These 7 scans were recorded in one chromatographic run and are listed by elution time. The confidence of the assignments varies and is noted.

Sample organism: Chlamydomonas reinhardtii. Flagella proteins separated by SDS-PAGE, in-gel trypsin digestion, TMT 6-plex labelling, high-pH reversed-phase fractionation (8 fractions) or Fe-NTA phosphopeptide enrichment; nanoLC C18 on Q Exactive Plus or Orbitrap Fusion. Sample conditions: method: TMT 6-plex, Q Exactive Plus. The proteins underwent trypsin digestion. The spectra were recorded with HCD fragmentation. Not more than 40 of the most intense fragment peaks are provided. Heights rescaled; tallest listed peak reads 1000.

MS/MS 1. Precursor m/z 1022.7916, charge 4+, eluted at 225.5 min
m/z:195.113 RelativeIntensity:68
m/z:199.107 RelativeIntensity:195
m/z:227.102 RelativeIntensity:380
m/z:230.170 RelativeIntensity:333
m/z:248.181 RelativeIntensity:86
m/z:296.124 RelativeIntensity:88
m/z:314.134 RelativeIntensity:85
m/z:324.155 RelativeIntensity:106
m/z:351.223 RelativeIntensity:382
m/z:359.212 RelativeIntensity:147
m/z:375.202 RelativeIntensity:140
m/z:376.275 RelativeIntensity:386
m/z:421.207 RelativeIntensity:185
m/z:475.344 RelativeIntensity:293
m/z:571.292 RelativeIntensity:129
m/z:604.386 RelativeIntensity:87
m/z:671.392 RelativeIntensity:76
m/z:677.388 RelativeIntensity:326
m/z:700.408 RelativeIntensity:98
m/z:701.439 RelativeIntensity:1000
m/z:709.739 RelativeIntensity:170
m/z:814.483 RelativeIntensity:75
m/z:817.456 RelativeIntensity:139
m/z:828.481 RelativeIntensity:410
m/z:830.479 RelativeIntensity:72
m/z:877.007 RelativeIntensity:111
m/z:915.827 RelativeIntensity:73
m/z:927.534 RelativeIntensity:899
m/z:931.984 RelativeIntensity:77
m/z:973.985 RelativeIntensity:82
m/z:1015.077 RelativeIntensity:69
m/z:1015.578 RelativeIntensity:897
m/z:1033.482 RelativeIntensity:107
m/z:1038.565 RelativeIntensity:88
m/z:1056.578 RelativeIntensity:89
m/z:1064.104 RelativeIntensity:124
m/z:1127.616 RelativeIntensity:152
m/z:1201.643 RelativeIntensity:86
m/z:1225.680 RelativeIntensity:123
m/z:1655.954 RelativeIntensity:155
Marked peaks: [(376.275, "y1"), (475.344, "y2"), (604.386, "y3"), (701.439, "y4"), (351.223, "y4++"), (830.479, "y5"), (927.534, "y6"), (1056.578, "y7"), (1127.616, "y8"), (931.984, "y15++"), (359.212, "b1"), (571.292, "b3"), (1201.643, "b7"), (1655.954, "b9"), (828.481, "b9++"), (877.007, "b10++"), (1038.565, "y7-H2O"), (1015.578, "b13-H3PO4++"), (1064.104, "b14-H3PO4++"), (1225.680, "b17-H3PO4++"), (195.113, "int PP"), (199.107, "int PE-CO"), (227.102, "int PE"), (296.124, "int PES-H2O"), (314.134, "int PES"), (324.155, "int PPE"), (421.207, "int PPPE"), (230.170, "tag ion")]
Match: [+229.1629]-EPDEGSK[+229.1629]PK[+229.1629]PPPT[+79.9663]PPPEPESVAEPEPEVK[+229.1629] isolated at M+1 - firm, 99%
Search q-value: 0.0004

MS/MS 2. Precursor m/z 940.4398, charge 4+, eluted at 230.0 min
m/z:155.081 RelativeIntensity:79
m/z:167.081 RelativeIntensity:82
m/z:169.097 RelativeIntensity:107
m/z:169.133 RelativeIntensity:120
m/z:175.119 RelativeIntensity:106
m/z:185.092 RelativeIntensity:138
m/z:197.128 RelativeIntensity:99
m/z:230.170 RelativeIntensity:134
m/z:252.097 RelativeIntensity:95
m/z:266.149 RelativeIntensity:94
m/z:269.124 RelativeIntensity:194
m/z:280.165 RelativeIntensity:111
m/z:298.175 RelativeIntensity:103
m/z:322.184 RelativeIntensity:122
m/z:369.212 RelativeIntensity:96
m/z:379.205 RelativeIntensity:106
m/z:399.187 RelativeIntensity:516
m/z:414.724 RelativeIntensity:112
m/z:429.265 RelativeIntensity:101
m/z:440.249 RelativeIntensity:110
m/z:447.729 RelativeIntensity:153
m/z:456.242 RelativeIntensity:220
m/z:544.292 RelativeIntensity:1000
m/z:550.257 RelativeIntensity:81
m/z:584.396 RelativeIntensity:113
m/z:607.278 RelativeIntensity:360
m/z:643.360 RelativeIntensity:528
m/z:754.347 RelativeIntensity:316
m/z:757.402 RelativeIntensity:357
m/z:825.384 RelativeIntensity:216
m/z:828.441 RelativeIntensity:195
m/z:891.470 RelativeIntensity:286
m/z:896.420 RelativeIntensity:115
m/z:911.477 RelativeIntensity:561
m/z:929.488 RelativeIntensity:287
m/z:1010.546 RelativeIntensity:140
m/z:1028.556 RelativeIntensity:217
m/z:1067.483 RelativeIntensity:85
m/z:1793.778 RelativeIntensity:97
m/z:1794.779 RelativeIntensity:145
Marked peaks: [(175.119, "y1"), (550.257, "y6"), (607.278, "y7"), (754.347, "y8"), (825.384, "y9"), (896.420, "y10"), (1067.483, "y12"), (429.265, "b3"), (544.292, "b4"), (643.360, "b5"), (757.402, "b6"), (828.441, "b7"), (929.488, "b8"), (1028.556, "b9"), (1793.778, "y21-H3PO4"), (911.477, "b8-H2O"), (1010.546, "b9-H2O"), (167.081, "int PS-H2O"), (169.097, "int AP"), (169.133, "int VP-CO"), (185.092, "int PS"), (197.128, "int VP"), (280.165, "int TVP-H2O"), (298.175, "int TVP"), (369.212, "int ATVP"), (399.187, "int PSVD"), (440.249, "int PVTAA"), (230.170, "tag ion"), (1794.779, "y21-H3PO4 13C")]
Match: [+229.1629]-AGADVNATVPSVDPVTAAPAGGSSSNS[+79.9663]GNAAFGGSSSGR isolated at M+2 - speculative, 20%; else [+229.1629]-AGADVNATVPSVDPVTAAPAGGSSS[+79.9663]NSGNAAFGGSSSGR isolated at M+2 - speculative, 15%; else [+229.1629]-AGADVNATVPSVDPVTAAPAGGSS[+79.9663]SNSGNAAFGGSSSGR isolated at M+2 - speculative, 15%; else [+229.1629]-AGADVNATVPSVDPVTAAPAGGS[+79.9663]SSNSGNAAFGGSSSGR isolated at M+2 - speculative, 15%; else other - speculative, 35%
The fragments leave the site open.

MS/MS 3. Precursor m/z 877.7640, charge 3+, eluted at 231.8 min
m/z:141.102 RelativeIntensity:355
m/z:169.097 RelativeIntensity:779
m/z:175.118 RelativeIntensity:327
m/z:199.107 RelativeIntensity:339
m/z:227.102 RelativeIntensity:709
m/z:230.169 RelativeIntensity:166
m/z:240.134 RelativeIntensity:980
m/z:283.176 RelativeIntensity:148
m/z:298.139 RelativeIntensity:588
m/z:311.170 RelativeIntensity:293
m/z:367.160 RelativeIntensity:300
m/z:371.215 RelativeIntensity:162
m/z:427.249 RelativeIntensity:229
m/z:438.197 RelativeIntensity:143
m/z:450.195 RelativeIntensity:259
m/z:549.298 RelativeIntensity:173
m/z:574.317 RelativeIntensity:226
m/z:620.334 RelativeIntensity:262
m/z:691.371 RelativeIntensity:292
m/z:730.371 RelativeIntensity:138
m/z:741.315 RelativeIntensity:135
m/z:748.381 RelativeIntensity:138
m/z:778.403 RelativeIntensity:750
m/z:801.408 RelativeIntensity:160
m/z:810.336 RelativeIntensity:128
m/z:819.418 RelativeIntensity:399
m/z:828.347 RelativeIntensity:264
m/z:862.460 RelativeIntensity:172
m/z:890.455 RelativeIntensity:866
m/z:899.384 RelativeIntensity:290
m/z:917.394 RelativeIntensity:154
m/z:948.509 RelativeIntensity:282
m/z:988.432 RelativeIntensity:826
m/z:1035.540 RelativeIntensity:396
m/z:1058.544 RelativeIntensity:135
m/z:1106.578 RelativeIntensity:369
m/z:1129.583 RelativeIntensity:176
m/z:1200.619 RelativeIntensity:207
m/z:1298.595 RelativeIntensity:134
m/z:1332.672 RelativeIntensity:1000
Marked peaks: [(175.118, "y1"), (549.298, "y5"), (620.334, "y6"), (691.371, "y7"), (778.403, "y8"), (948.509, "y10"), (1035.540, "y11"), (1106.578, "y12"), (1332.672, "y14"), (917.394, "b7"), (988.432, "b8"), (1298.595, "b12"), (427.249, "b3-H3PO4"), (574.317, "b4-H3PO4"), (741.315, "b5-H2O"), (748.381, "b6-H3PO4"), (828.347, "b6-H2O"), (819.418, "b7-H3PO4"), (899.384, "b7-H2O"), (890.455, "b8-H3PO4"), (1058.544, "b10-H3PO4"), (1129.583, "b11-H3PO4"), (1200.619, "b12-H3PO4"), (141.102, "int AP-CO"), (169.097, "int AP"), (199.107, "int PE-CO"), (227.102, "int PE"), (240.134, "int AAP"), (298.139, "int APE"), (311.170, "int AAPA"), (230.169, "tag ion")]
Match: [+229.1629]-GAS[+79.9663]FSSAAPAAAPEASAVSAASSSLR isolated at M+1 - firm, 98%
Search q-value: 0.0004

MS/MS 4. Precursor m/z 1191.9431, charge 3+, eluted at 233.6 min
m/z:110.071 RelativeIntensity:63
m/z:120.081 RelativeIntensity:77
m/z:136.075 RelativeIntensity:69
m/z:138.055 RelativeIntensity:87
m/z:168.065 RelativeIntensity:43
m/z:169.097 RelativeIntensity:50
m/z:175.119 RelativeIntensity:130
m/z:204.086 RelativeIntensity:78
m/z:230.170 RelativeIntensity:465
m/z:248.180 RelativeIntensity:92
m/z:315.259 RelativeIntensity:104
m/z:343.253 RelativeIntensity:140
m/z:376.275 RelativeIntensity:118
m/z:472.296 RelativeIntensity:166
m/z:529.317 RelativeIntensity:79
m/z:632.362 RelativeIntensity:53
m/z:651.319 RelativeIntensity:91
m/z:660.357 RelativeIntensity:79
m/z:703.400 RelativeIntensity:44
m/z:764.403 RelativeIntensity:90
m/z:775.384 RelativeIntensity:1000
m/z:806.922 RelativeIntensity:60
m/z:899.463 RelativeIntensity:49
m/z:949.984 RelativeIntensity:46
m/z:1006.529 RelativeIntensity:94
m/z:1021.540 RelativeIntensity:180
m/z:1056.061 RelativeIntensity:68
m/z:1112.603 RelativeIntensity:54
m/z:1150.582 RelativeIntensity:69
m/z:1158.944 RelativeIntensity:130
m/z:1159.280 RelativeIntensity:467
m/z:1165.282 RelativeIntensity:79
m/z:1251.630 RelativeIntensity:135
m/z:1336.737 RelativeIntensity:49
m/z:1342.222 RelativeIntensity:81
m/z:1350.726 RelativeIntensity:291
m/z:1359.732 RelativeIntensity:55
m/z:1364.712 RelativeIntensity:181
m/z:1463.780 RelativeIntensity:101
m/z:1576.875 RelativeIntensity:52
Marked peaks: [(175.119, "y1"), (651.319, "y7"), (764.403, "y8"), (1021.540, "y11"), (1150.582, "y12"), (1251.630, "y13"), (1364.712, "y14"), (1463.780, "y15"), (1576.875, "y16"), (343.253, "b1"), (472.296, "b2"), (529.317, "b3"), (660.357, "b4"), (775.384, "b5"), (1350.726, "y26-H3PO4++"), (806.922, "b12-H3PO4++"), (899.463, "b14-H3PO4++"), (949.984, "b15-H3PO4++"), (1006.529, "b16-H3PO4++"), (1056.061, "b17-H3PO4++"), (1112.603, "b18-H3PO4++"), (315.259, "a1"), (632.362, "a4"), (1158.944, "p-H3PO4+++"), (120.081, "F immonium"), (230.170, "tag ion"), (1159.280, "p-H3PO4+++ 13C")]
Match: [+229.1629]-LEGMDPGAS[+79.9663]GK[+229.1629]EANTLVLTEGTVLGGGAFSR isolated at M+1 - firm, 98%
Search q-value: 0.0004

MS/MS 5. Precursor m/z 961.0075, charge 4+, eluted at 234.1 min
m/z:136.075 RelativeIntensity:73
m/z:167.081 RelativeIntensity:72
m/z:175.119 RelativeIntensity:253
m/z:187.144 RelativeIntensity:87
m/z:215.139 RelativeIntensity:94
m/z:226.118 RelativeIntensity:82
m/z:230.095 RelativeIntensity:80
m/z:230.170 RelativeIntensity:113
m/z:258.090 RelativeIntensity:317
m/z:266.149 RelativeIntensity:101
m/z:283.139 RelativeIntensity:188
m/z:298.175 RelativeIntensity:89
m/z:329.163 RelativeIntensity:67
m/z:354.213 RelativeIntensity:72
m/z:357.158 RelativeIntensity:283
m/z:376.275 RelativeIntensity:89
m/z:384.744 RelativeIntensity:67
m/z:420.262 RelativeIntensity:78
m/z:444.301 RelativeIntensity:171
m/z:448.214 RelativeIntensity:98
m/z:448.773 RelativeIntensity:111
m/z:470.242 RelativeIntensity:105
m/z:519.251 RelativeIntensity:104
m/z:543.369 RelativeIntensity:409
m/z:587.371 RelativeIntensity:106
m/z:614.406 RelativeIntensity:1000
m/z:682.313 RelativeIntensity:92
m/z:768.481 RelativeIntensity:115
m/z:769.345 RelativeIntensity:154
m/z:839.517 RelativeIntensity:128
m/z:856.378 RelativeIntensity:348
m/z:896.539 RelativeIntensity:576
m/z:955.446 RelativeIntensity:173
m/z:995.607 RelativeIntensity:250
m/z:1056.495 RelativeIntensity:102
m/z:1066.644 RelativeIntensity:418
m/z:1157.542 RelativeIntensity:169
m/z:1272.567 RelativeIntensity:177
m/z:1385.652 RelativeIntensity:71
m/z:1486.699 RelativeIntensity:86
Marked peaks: [(175.119, "y1"), (448.214, "y4"), (519.251, "y5"), (682.313, "y6"), (769.345, "y7"), (856.378, "y8"), (955.446, "y9"), (1056.495, "y10"), (1157.542, "y11"), (1272.567, "y12"), (1385.652, "y13"), (1486.699, "y14"), (444.301, "b2"), (543.369, "b3"), (614.406, "b4"), (768.481, "b6"), (839.517, "b7"), (896.539, "b8"), (995.607, "b9"), (1066.644, "b10"), (187.144, "int TI-CO"), (215.139, "int TI"), (226.118, "int APG"), (230.095, "int PC[+57.0215]-CO"), (258.090, "int PC[+57.0215]"), (283.139, "int PGAG"), (357.158, "int PC[+57.0215]V"), (470.242, "int PC[+57.0215]VL"), (136.075, "Y immonium"), (230.170, "tag ion")]
Match: [+229.1629]-TLVAPGAGVAPC[+57.0215]VLSGSGTTITLTLDTTVSSYATGDR isolated at M+2 - firm, 99%

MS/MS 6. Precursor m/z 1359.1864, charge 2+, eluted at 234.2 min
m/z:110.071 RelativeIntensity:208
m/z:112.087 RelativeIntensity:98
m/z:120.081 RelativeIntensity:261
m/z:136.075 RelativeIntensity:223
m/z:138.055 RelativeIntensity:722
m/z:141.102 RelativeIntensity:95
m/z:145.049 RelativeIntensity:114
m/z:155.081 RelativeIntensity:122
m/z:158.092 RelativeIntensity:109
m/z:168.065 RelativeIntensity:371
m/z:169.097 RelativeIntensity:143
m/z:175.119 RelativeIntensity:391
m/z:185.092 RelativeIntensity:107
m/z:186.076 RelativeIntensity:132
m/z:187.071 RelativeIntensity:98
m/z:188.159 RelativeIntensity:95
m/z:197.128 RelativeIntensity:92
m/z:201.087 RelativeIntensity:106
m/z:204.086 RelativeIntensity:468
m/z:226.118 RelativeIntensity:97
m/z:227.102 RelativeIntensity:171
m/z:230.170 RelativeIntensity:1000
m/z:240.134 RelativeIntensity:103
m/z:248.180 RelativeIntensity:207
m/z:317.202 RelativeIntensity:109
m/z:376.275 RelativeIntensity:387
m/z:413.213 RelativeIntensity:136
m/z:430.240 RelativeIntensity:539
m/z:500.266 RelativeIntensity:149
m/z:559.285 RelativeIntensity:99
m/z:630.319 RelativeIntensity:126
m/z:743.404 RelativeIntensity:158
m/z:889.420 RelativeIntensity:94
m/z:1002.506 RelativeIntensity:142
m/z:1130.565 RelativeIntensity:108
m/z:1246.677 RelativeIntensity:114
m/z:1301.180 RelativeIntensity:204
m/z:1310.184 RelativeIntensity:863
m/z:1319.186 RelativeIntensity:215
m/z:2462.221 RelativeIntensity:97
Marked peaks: [(175.119, "y1"), (430.240, "y4"), (559.285, "y5"), (630.319, "y6"), (743.404, "y7"), (1246.677, "y11"), (317.202, "b1"), (158.092, "y1-NH3"), (413.213, "y4-NH3"), (500.266, "b4-H3PO4"), (889.420, "b9-H3PO4"), (1002.506, "b10-H3PO4"), (1130.565, "b11-H3PO4"), (112.087, "R-NH3 immonium"), (136.075, "Y immonium"), (230.170, "tag ion")]
Match: [+229.1629]-SGGS[+79.9663]SSGSALQLENYLLLAEPSAR isolated at M+1 - tentative, 60%; else [+229.1629]-SGGSS[+79.9663]SGSALQLENYLLLAEPSAR isolated at M+1 - speculative, 15%; else [+229.1629]-SGGSSS[+79.9663]GSALQLENYLLLAEPSAR isolated at M+1 - speculative, 5%; else other - speculative, 20%
The fragments leave the site open.

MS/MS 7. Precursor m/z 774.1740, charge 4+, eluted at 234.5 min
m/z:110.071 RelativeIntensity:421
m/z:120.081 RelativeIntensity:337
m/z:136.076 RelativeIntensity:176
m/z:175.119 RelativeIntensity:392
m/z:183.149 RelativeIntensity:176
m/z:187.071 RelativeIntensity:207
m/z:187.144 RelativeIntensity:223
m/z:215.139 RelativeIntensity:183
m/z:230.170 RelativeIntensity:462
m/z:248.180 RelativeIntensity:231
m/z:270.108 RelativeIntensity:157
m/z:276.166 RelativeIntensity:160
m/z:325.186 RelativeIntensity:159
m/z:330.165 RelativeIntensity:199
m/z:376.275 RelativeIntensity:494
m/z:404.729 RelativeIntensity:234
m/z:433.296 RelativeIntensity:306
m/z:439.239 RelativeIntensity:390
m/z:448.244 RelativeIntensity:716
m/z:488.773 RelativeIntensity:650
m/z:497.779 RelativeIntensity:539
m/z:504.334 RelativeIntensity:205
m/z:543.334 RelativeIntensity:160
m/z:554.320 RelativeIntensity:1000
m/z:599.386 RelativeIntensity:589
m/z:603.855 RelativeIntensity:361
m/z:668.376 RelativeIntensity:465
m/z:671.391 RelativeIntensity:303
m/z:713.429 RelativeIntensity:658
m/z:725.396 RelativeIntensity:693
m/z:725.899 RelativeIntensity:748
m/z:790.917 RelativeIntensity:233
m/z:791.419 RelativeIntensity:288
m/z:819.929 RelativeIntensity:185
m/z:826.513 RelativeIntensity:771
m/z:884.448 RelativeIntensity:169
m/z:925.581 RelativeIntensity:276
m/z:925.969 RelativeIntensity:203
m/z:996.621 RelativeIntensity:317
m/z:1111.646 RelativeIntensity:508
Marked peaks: [(175.119, "y1"), (276.166, "y2"), (599.386, "y5"), (713.429, "y6"), (826.513, "y7"), (925.581, "y8"), (996.621, "y9"), (1111.646, "y10"), (543.334, "b3"), (671.391, "b5"), (404.729, "b6++"), (448.244, "b7++"), (497.779, "b8++"), (554.320, "b9++"), (603.855, "b10++"), (668.376, "b11++"), (725.396, "b12++"), (790.917, "b13++"), (439.239, "b7-H2O++"), (488.773, "b8-H2O++"), (187.071, "int GE"), (187.144, "int TI-CO"), (215.139, "int TI"), (325.186, "int LNP"), (330.165, "int TID"), (110.071, "H immonium"), (230.170, "tag ion"), (725.899, "b12++ 13C"), (791.419, "b13++ 13C")]
Match: [+229.1629]-AIEAGHSVLVENMGETIDAVLNPIITR isolated at M+2 - firm, 98%